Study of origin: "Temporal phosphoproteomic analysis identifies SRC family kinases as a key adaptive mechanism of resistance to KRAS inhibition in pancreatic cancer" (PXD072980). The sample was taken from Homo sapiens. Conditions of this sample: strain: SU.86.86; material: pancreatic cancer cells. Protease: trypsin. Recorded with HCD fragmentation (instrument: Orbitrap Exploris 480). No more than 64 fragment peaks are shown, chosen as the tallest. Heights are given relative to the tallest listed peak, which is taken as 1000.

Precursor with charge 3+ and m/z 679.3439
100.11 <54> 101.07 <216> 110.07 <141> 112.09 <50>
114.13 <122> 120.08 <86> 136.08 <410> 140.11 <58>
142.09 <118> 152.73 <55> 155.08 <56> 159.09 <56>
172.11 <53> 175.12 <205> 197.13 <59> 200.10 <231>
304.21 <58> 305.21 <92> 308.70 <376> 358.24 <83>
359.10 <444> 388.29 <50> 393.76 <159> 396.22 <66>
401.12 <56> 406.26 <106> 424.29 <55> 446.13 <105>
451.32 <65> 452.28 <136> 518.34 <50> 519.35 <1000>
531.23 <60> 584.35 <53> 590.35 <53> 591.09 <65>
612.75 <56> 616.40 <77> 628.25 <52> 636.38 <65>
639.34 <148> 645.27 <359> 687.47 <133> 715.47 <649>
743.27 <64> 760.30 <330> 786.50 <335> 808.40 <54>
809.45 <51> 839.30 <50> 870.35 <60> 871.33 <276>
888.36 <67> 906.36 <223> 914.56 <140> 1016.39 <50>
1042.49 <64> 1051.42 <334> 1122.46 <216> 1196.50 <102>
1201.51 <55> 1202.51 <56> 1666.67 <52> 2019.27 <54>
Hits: {"[+304.2071]-TLPVAQAYQDNLY[+79.9663]R": "near certain, 99%"}
Modifications: a TMTpro tag on the N-terminus and phosphorylation on Y13
Elemental formula: C82[13C]7H140N21[15N]2O29P
Share of listed intensity explained: 61%
Bond coverage: 12 of 13
Taxon: Homo sapiens
Order taken from the database: L12-Y13
Labelled peaks:
175.12  y1
531.23  y3
645.27  y4
760.30  y5
888.36  y6
1051.42  y7
1122.46  y8
406.26  b1
519.35  b2
616.40  b3
715.47  b4
786.50  b5
914.56  b6
401.12  y2-NH3
628.25  y4-NH3
743.27  y5-NH3
870.35  y6-H2O
871.33  y6-NH3
687.47  a4
172.11  int. AQ-CO
197.13  int. PV
200.10  int. AQ
396.22  int. PVAQ
101.07  imm(Q)
112.09  imm(R-NH3)
136.08  imm(Y)
305.21  intact tag